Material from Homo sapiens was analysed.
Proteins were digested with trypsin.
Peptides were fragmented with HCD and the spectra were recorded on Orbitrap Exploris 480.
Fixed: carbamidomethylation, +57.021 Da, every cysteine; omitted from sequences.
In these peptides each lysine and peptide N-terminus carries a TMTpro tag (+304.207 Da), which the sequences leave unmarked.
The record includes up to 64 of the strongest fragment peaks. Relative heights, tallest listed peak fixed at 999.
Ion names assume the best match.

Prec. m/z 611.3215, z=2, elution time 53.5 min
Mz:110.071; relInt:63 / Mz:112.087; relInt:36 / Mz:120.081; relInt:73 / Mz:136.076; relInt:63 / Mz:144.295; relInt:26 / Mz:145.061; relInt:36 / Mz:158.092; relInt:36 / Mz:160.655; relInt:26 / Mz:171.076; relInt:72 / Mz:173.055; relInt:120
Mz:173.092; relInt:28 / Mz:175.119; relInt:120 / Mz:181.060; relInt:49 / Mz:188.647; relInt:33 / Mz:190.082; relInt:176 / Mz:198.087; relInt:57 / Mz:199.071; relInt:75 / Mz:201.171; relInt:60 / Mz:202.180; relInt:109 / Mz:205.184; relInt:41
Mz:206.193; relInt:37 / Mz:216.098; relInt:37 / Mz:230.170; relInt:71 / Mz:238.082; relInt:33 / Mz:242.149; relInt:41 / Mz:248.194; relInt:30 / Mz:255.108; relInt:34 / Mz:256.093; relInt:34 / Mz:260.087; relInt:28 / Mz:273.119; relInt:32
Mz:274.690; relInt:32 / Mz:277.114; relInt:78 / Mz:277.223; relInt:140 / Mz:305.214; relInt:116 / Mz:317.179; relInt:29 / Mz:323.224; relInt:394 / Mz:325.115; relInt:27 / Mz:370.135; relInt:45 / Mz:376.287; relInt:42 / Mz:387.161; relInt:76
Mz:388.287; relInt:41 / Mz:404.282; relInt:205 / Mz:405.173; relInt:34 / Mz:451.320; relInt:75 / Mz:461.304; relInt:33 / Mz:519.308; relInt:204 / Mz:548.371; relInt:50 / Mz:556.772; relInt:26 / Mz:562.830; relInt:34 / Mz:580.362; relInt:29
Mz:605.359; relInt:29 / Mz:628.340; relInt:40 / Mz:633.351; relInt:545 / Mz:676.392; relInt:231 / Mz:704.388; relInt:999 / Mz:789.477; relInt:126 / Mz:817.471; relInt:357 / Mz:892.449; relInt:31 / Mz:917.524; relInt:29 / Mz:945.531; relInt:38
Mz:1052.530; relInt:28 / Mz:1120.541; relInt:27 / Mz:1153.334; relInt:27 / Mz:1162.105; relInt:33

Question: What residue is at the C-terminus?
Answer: Asparagine (N)

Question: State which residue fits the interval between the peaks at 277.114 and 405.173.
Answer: The interval measures 128.059 and matches glutamine (Q), residue mass 128.059.

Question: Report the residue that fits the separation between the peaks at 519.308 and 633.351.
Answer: The spacing comes out at 114.043. That corresponds to asparagine (N), residue mass 114.043.

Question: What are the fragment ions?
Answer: y2 +GN (190.08), y3 +S (277.11), y4 +Q (405.17), b1 +V (404.28), b2 +D (519.31), b3 +N (633.35), b4 +A (704.39), b5 +L (817.47), b6 +Q (945.53), y2-17 (173.06), y3-17 (260.09), y4-18 (387.16), a1 (376.29), a3 (605.36), a4 (676.39), a5 (789.48), int SG (145.06), int QS-18 (198.09), int QS (216.10), int LQ (242.15), int QSG-18 (255.11), int QSG (273.12), cleaved tag (305.21)

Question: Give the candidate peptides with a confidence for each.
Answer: VDNALQSGN
Estimated probability: 99%

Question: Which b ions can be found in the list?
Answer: b1, b2, b3, b4, b5 and b6.

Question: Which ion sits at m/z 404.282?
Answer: m/z 404.282 is identified as b1, representing the first residue (V), charge 1+.

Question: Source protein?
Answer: Immunoglobulin kappa constant (IGKC, P01834), residues 43 to 51 (shared; other genes: 1).